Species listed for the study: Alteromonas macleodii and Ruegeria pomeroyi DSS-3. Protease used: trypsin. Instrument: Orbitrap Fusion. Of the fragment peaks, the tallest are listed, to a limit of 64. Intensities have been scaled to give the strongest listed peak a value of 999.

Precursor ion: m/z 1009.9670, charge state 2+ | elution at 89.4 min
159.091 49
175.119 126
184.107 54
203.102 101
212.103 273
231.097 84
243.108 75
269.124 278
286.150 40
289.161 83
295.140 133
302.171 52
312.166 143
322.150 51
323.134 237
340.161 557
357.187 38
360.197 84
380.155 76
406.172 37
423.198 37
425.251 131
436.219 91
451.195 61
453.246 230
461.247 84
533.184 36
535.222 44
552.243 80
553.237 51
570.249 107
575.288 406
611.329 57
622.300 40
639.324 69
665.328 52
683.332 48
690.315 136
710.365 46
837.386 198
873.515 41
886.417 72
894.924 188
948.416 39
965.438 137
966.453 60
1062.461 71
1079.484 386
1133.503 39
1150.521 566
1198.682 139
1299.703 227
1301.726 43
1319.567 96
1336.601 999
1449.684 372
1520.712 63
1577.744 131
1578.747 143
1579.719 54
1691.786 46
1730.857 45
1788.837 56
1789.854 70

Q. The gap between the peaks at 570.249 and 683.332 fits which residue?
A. It works out to 113.083, which fits leucine or isoleucine (L/I) (residue mass 113.084).

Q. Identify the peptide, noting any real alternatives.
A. TEPNGAIWANQFDNTANR
Confidence: firm

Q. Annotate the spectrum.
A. {"159.091": "imm. W", "175.119": "y1", "184.107": "internal-PN-CO", "203.102": "a2", "212.103": "internal-PN", "231.097": "b2", "243.108": "internal-NQ", "269.124": "internal-PNG", "289.161": "y2", "340.161": "internal-PNGA", "360.197": "y3", "453.246": "internal-PNGAI", "461.247": "y4", "552.243": "b6-H2O", "570.249": "b6", "575.288": "y5", "639.324": "internal-PNGAIW", "665.328": "b7-H2O", "683.332": "b7", "690.315": "y6", "837.386": "y7", "886.417": "y16-NH3++", "894.924": "y16++", "948.416": "y8-NH3", "965.438": "y8", "1062.461": "y9-NH3", "1079.484": "y9", "1133.503": "y10-NH3", "1150.521": "y10", "1319.567": "y11-NH3", "1336.601": "y11", "1449.684": "y12", "1520.712": "y13", "1577.744": "y14", "1578.747": "y14 M+1", "1691.786": "y15", "1788.837": "y16", "1789.854": "y16 M+1"}

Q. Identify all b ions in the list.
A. b2, b6 and b7.

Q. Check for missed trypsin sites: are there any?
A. None were missed.